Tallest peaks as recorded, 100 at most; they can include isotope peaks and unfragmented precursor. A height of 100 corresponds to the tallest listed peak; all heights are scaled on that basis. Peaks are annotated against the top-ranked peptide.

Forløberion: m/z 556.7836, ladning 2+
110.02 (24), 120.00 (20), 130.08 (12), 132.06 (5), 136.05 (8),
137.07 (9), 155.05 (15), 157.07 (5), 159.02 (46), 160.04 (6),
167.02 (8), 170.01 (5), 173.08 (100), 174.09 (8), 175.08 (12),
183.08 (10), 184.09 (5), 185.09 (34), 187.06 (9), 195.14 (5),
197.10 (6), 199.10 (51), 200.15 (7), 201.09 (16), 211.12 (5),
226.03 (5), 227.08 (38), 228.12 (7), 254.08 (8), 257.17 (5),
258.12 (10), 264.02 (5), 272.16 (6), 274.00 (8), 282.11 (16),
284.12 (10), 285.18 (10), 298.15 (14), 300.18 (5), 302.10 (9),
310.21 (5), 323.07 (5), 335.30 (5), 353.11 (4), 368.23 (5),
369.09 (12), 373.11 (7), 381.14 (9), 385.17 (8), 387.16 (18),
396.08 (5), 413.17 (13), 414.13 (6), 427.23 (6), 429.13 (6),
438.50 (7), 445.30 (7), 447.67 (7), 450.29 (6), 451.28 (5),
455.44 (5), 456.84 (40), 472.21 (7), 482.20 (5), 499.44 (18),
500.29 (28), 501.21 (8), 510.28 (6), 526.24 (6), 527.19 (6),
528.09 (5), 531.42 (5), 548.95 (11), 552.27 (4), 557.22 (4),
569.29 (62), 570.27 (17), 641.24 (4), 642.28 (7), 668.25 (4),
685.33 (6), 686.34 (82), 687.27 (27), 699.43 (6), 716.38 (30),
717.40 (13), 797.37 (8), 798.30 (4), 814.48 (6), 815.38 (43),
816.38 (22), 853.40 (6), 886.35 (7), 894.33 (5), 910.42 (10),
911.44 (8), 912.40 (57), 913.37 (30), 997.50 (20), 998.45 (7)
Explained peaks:
185.09: y1 +R[Label:13C(6)15N(4)]
300.18: y2 +D
387.16: y3 +S
500.29: y4 +L
686.34: y5 +W
815.38: y6 +E
912.40: y7 +P
456.84: y7²⁺
201.09: b2 +SL
298.15: b3 +P
427.23: b4 +E
167.02: y1-H2O
282.11: y2-H2O
482.20: y4-H2O
668.25: y5-H2O
797.37: y6-H2O
894.33: y7-H2O
183.08: b2-H2O
910.42: b8-H2O
173.08: a2
159.02: imm. W
501.21: y4 M+1
687.27: y5 M+1
816.38: y6 M+1
913.37: y7 M+1
Peptide call: SLPEWLSDR[Label:13C(6)15N(4)], very strong, 99%
PTMs: a heavy SILAC label on R9 | Formula: C43[13C]6H75N9[15N]4O16 | Calculated mass: 1111.5537 Da | Source protein: Nucleolar protein 10 (NOL10, Q9BSC4) | Position in protein: 19-27 | Observed mass: 1111.553 Da | Residues whose order the peaks leave open: S1-L2

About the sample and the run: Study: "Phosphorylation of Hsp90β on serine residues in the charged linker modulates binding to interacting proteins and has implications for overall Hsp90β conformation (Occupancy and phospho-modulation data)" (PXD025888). The material is from Homo sapiens. The measurements were made on Orbitrap Fusion. Fragment tolerance: 0.5 m/z.